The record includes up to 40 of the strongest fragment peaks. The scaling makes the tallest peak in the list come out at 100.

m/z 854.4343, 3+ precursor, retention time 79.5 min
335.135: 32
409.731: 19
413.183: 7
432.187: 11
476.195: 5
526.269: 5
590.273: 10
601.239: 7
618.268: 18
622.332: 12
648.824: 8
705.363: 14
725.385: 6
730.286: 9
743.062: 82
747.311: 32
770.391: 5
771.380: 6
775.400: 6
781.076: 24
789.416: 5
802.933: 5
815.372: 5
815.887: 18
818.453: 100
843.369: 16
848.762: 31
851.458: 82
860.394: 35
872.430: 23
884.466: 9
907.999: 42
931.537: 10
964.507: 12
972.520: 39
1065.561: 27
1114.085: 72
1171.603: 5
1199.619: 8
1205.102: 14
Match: YGNPWEIPRPEYQIPVNLYGR 98%
Modifications: none; Elemental formula: C120H173N31O32; Theoretical neutral mass: 2560.2863 Da; Mass error: -2.0 ppm; Explained intensity: 89%; Cleavages seen: 11 of 20
Matched peaks: 622.332 [y5], 818.453 [y7], 409.731 [y7(2+)], 931.537 [y8], 802.933 [y13(2+)], 851.458 [y14(2+)], 907.999 [y15(2+)], 972.520 [y16(2+)], 1065.561 [y17(2+)], 1114.085 [y18(2+)], 743.062 [y18(3+)], 781.076 [y19(3+)], 1199.619 [y20(2+)], 335.135 [b3], 432.187 [b4], 618.268 [b5], 747.311 [b6], 860.394 [b7], 815.887 [b13(2+)], 872.430 [b14(2+)], 601.239 [b5-NH3], 730.286 [b6-NH3], 843.369 [b7-NH3], 590.273 [a5], 848.762 [precursor-NH3(3+)], 413.183 [PWE internal], 526.269 [PWEI internal], 771.380 [PRPEYQ internal]

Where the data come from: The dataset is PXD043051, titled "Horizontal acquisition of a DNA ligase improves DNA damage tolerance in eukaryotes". The sample was taken from Adineta vaga. Sample conditions: material: whole animal soluble protein extract. The enzyme used for digestion was trypsin. The instrument in this experiment was timsTOF Pro.